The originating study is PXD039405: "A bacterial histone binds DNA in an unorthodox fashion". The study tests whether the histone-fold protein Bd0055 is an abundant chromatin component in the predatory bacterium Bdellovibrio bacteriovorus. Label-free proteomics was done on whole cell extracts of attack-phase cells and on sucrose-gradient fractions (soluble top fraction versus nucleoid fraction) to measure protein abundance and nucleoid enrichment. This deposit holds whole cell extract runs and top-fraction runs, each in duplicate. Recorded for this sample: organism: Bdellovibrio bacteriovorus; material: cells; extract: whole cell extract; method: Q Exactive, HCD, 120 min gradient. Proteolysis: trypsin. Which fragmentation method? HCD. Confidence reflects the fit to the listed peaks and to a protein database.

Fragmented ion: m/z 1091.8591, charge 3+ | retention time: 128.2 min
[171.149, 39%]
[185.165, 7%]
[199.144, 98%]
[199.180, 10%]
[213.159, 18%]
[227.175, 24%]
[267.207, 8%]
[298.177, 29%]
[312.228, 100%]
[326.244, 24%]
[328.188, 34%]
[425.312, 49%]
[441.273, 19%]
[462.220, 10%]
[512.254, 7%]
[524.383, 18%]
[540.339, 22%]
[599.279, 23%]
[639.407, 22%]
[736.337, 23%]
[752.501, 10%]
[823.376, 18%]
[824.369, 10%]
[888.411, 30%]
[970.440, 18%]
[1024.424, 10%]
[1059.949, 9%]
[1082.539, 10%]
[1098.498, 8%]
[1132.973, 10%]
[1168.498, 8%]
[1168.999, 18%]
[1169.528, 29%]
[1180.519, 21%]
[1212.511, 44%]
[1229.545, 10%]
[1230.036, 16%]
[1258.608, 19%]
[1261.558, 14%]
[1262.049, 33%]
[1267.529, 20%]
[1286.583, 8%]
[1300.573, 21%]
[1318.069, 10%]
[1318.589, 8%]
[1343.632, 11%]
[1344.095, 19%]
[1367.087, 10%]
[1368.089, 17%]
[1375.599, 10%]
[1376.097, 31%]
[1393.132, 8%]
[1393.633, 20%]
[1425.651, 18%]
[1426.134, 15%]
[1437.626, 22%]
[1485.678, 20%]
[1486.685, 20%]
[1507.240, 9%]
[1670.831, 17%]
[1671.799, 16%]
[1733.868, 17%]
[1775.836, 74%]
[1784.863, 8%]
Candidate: VVILVDIVSAFNQDQM[+15.9949]GQMAQFSHHDEAK (98%)
Chemical formula: C142H221N39O46S2; Theoretical neutral mass: 3272.5594 Da; Precursor mass error: -1.2 ppm; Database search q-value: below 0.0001; Protein match: Purine-binding chemotaxis protein CheW (cheW, Q6MHR9); Residues: 135-163; Species: Bdellovibrio bacteriovorus; Neutral mass: 3272.555 Da
Annotation:
[171.149, 39%] a_2
[185.165, 7%] internal VI-CO
[199.144, 98%] b_2
[199.180, 10%] internal IL-CO
[213.159, 18%] internal VI
[227.175, 24%] internal IL
[267.207, 8%] ?
[298.177, 29%] ?
[312.228, 100%] b_3
[326.244, 24%] internal VIL
[328.188, 34%] internal LVD
[425.312, 49%] b_4
[441.273, 19%] internal ILVD
[462.220, 10%] y_4
[512.254, 7%] ?
[524.383, 18%] b_5
[540.339, 22%] ?
[599.279, 23%] y_5
[639.407, 22%] b_6
[736.337, 23%] y_6
[752.501, 10%] b_7
[823.376, 18%] y_7
[824.369, 10%] ?
[888.411, 30%] ?
[970.440, 18%] y_8
[1024.424, 10%] ?
[1059.949, 9%] ?
[1082.539, 10%] ?
[1098.498, 8%] y_9
[1132.973, 10%] y_19 2+
[1168.498, 8%] y_20 2+
[1168.999, 18%] y_20 2+ 13C
[1169.528, 29%] y_10
[1180.519, 21%] ?
[1212.511, 44%] ?
[1229.545, 10%] y_22-CH4SO 2+
[1230.036, 16%] y_22-CH4SO 2+ 13C
[1258.608, 19%] ?
[1261.558, 14%] y_22 2+
[1262.049, 33%] ?
[1267.529, 20%] ?
[1286.583, 8%] ?
[1300.573, 21%] y_11
[1318.069, 10%] y_23 2+
[1318.589, 8%] ?
[1343.632, 11%] ?
[1344.095, 19%] ?
[1367.087, 10%] y_24-NH3 2+
[1368.089, 17%] ?
[1375.599, 10%] y_24 2+
[1376.097, 31%] y_24 2+ 13C
[1393.132, 8%] ?
[1393.633, 20%] ?
[1425.651, 18%] ?
[1426.134, 15%] ?
[1437.626, 22%] ?
[1485.678, 20%] ?
[1486.685, 20%] ?
[1507.240, 9%] ?
[1670.831, 17%] ?
[1671.799, 16%] ?
[1733.868, 17%] ?
[1775.836, 74%] ?
[1784.863, 8%] ?